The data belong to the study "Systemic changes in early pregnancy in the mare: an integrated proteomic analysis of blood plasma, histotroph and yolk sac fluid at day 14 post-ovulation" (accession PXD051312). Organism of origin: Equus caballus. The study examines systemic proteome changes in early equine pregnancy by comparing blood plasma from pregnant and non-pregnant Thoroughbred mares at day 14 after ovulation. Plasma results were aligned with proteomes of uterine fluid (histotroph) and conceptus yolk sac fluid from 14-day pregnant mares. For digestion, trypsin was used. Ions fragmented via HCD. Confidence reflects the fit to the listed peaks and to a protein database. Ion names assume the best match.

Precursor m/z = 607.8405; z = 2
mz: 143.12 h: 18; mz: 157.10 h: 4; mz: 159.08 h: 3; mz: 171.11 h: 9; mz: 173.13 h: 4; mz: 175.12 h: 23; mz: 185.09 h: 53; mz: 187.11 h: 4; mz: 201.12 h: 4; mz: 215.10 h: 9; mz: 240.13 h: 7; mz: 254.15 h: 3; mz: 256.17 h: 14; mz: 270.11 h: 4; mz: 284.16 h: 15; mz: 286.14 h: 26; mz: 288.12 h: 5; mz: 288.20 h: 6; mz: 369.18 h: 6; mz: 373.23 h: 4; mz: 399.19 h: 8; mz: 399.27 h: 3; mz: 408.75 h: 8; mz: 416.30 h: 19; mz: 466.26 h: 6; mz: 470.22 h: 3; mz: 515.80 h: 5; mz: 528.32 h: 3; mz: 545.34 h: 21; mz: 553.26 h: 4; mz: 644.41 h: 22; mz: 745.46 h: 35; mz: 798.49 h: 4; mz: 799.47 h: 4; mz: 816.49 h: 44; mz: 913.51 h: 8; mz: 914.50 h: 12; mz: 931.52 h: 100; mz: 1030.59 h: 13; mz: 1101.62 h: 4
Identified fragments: 143.12 [internal AV-CO]; 157.10 [a2]; 171.11 [internal AV]; 173.13 [internal TV-CO]; 175.12 [y1]; 185.09 [b2]; 187.11 [internal VD-CO]; 201.12 [internal TV]; 215.10 [internal VD]; 256.17 [a3]; 270.11 [internal DAT-H2O]; 284.16 [b3]; 286.14 [internal AVD]; 288.12 [internal DAT]; 288.20 [y2]; 373.23 [y6^2]; 399.19 [b4]; 399.27 [y3-NH3]; 408.75 [y7^2]; 416.30 [y3]; 466.26 [y8^2]; 470.22 [b5]; 515.80 [y9^2]; 528.32 [y4-NH3]; 545.34 [y4]; 553.26 [b6-H2O]; 644.41 [y5]; 745.46 [y6]; 798.49 [y7-H2O]; 799.47 [y7-NH3]; 816.49 [y7]; 913.51 [y8-H2O]; 914.50 [y8-NH3]; 931.52 [y8]; 1030.59 [y9]; 1101.62 [y10]
Candidate sequences:
* (ac)-AAVDATVEKLR, very high
Formula: C52H91N15O18
Precursor mass error: -0.2 ppm
Explained intensity: 96%
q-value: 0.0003
Precursor neutral mass: 1213.666 Da